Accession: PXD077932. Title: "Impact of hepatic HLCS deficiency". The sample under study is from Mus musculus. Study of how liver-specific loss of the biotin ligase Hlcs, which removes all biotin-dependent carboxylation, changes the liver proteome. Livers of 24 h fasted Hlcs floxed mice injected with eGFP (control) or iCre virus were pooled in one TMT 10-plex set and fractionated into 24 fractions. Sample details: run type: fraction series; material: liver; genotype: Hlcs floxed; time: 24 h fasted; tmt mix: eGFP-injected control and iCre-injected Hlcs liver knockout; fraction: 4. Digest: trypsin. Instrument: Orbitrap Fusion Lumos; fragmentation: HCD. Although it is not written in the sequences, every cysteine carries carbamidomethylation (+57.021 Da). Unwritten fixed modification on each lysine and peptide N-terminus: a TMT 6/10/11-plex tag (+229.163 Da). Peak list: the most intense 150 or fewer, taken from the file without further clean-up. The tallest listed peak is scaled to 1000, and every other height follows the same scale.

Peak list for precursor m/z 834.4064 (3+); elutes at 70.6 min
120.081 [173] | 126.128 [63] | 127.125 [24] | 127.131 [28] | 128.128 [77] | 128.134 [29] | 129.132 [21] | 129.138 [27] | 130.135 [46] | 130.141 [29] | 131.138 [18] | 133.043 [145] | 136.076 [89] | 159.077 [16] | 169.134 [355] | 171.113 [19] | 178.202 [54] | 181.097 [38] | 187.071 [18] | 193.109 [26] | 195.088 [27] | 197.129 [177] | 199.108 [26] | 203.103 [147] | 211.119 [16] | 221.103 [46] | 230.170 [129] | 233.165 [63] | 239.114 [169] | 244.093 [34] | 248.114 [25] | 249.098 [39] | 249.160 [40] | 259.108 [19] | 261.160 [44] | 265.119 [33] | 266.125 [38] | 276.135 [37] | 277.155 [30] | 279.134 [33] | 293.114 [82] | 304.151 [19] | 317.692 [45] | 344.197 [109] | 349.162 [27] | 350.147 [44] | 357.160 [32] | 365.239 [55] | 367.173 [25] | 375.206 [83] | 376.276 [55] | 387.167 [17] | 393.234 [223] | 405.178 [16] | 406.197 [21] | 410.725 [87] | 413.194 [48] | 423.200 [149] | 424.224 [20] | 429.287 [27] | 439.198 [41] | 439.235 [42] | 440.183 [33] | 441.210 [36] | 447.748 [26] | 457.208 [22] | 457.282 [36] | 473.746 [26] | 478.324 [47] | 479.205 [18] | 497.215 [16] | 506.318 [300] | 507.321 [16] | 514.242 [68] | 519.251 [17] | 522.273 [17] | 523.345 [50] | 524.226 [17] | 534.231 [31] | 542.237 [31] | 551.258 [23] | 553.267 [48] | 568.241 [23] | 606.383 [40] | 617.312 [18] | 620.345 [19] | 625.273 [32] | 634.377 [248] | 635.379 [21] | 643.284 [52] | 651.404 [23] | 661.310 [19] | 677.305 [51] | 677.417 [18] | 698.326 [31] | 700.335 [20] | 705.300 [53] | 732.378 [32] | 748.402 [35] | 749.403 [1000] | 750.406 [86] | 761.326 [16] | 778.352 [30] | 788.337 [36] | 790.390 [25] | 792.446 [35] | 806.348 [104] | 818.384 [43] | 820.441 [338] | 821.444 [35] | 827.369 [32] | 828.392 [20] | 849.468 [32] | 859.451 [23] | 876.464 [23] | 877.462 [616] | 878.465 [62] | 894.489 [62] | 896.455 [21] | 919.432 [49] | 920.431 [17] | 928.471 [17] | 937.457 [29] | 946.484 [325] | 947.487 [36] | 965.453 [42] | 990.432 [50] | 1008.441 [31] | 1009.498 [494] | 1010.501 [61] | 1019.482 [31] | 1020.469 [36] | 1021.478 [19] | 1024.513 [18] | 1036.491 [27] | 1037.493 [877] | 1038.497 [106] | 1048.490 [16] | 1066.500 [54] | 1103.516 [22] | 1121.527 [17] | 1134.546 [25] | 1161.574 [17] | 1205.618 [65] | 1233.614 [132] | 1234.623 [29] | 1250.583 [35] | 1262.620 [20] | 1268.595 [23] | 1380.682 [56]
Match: YLQDAGCPVFLYEFQHTPS
Estimated probability: 0.99
Modified residues: only the fixed ones | Elemental formula: C113[13C]4H166N25[15N]O33S | Monoisotopic mass: 2500.1936 Da | Precursor error: +1.5 ppm | Share of listed intensity explained: 79% | Backbone bonds with an ion: 14 of 18 | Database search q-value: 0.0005 | Taxon: Mus musculus | Cleavage: one end was not made by the enzyme | Residues the ladder does not order: Y12-Q15, P18-S19
Assignments: 749.403 [b4], 1037.493 [b7], 877.462 [b6], 1009.498 [a7], 169.134 [int(PV-CO)], 820.441 [b5], 506.318 [b2], 634.377 [b3], 393.234 [b1], 197.129 [int(PV)], 120.081 [immonium F], 239.114 [int(HT)], 423.200 [y4-H2O], 203.103 [y2], 133.043 [immonium C(cam)], 1233.614 [b9], 230.170 [cleaved tag], 344.197 [int(PVF)], 1038.497 [b7 isotope], 136.076 [immonium Y], 750.406 [b4 isotope], 293.114 [int(YE)], 128.128 [reporter], 514.242 [int(FQHT)], 1205.618 [a9], 126.128 [reporter], 233.165 [int(FL-CO)], 878.465 [b6 isotope], 1010.501 [a7 isotope], 1380.682 [b10], 365.239 [a1], 990.432 [y8-H2O], 553.267 [int(FLYE)], 413.194 [int(FQH)], 478.324 [a2], 221.103 [int(HT-H2O)], 130.135 [reporter], 261.160 [int(FL)], 606.383 [a3], 249.160 [int(LY-CO)], 266.125 [int(QH)], 181.097 [int(TP-H2O)], 276.135 [y5-H2O++], 1020.469 [b7-NH3], 457.282 [int(PVFL)], 441.210 [y4], 792.446 [a5], 1250.583 [y10-H2O], 821.444 [b5 isotope], 244.093 [int(QD)], 440.183 [int(YEF)], 265.119 [int(YE-CO)], 849.468 [a6], 827.369 [y7-H2O], 357.160 [int(CPV)], 732.378 [b4-NH3], 698.326 [y6-H2O], 1019.482 [b7-H2O], 542.237 [int(EFQH)], 1008.441 [y8], 277.155 [int(LY)], 130.141 [reporter], 1234.623 [b9 isotope], 128.134 [reporter], 127.131 [reporter], 129.138 [reporter], 349.162 [int(QHT-H2O)], 199.108 [int(TP)], 367.173 [int(QHT)], 1134.546 [b8], 127.125 [reporter], 551.258 [y5-H2O], 568.241 [int(YEFQ)], 1268.595 [y10], 859.451 [b6-H2O], 1103.516 [y9-H2O], 406.197 [int(LYE)], 129.132 [reporter], 635.379 [b3 isotope], 424.224 [int(FLY)], 304.151 [y3], 620.345 [int(PVFLY)], 1021.478 [b7-NH3 isotope], 171.113 [int(TP-CO)], 187.071 [int(DA)], 131.138 [reporter], 387.167 [int(EFQ-H2O)], 1121.527 [y9], 405.178 [int(EFQ)], 159.077 [int(DA-CO)], 211.119 [int(HT-CO)], 507.321 [b2 isotope]